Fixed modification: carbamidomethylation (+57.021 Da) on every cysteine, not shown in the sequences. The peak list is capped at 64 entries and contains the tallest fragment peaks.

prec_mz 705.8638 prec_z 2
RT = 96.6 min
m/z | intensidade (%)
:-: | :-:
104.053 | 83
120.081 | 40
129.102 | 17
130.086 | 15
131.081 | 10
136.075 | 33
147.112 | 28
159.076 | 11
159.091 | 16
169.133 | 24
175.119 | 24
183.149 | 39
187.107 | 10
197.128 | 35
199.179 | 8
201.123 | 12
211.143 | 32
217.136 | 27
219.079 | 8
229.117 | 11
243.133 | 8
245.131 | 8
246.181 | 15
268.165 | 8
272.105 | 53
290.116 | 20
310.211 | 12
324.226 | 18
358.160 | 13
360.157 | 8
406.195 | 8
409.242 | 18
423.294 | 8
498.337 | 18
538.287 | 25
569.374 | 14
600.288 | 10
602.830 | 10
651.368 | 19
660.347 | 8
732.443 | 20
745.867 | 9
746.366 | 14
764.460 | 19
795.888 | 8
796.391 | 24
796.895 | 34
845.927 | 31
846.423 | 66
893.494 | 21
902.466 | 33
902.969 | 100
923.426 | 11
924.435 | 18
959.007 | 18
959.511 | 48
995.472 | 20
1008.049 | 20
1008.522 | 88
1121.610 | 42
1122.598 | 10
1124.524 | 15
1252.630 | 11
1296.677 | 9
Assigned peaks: {"y1 +K": 147.112, "y2 +V": 246.181, "y3 +Y": 409.242, "y4 +E": 538.287, "y5 +I": 651.368, "y6 +I": 764.460, "y7 +E": 893.494, "y8 +D": 1008.522, "y9 +L": 1121.610, "b2 +AS": 159.076, "b3 +M": 290.116, "y1-H2O": 129.102, "y1-NH3": 130.086, "b3-H2O": 272.105, "a2": 131.081, "int. LDE": 358.160, "int. MLD": 360.157, "int. IEY": 406.195, "imm M": 104.053, "imm Y": 136.075}
Sequences that fit:
- ASMLDEIIEYVK (99%)
Mods: none
Theoretical neutral mass: 1409.7112 Da
Intensity explained: 37%
From protein: BHLH domain-containing protein (AXG93_723s1170, A0A176VEA5)
Position in protein: 537-548
Neutral mass: 1409.713 Da
Order not shown by the fragments: A1-S2

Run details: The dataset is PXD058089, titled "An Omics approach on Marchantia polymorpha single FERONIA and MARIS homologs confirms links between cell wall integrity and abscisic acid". Derived from Marchantia polymorpha. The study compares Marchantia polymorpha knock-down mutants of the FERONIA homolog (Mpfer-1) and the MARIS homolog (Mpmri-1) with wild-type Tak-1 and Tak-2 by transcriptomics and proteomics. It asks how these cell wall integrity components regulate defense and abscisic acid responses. The sample: run type: fraction series; material: thallus with rhizoids; pooled conditions: Tak-1, Tak-2, Mpfer-1, Mpmri-1; extract: strong cation exchange fractionation; fraction: SCX fraction 8. Digested with trypsin. How were the spectra acquired? On Q Exactive Plus, using HCD.